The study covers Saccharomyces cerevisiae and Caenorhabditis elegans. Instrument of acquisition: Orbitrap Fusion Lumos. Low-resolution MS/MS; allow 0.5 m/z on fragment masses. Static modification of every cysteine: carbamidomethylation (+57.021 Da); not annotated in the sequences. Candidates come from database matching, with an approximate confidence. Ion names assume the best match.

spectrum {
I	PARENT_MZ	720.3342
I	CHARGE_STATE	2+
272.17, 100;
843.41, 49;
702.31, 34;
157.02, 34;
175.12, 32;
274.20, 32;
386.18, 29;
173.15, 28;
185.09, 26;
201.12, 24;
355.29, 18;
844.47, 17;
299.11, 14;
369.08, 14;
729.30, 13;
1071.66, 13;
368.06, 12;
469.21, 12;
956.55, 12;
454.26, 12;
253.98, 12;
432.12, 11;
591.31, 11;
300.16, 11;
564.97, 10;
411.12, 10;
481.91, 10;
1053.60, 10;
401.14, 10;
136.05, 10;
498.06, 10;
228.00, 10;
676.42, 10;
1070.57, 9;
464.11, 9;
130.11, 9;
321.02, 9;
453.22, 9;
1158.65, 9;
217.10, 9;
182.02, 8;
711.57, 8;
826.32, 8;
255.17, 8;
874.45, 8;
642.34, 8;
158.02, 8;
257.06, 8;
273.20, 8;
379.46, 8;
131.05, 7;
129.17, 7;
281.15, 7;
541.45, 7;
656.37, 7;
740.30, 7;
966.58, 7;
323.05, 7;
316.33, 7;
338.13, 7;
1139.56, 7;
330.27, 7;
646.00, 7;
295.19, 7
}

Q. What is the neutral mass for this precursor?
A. From (m/z − 1.00728) × 2 we get 1438.654 Da.

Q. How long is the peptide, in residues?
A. Residue count: 13.

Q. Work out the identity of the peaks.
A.
175.12  y1 +R
453.22  y3 +T(+79.97)P
740.30  y6 +TSV
185.09  b2 +SP
386.18  b4 +SN
355.29  y3-H3PO4
454.26  y4-H3PO4
541.45  y5-H3PO4
642.34  y6-H3PO4
729.30  y7-H3PO4
843.41  y8-H3PO4
956.55  y9-H3PO4
368.06  b4-H2O
369.08  b4-NH3
157.02  a2
272.17  y2 or b3
1070.57  y10-H3PO4 or b11-H3PO4
711.57  p-H2O++
844.47  y8-H3PO4 13C

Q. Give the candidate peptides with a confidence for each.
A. SPSNLNSTSVT(+79.97)PR (confidence 98%)

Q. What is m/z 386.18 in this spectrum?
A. The ion b4 gives the peak at m/z 386.18; it corresponds to the first 4 residues (SPSN), charge 1+.

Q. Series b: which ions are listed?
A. b2 and b4.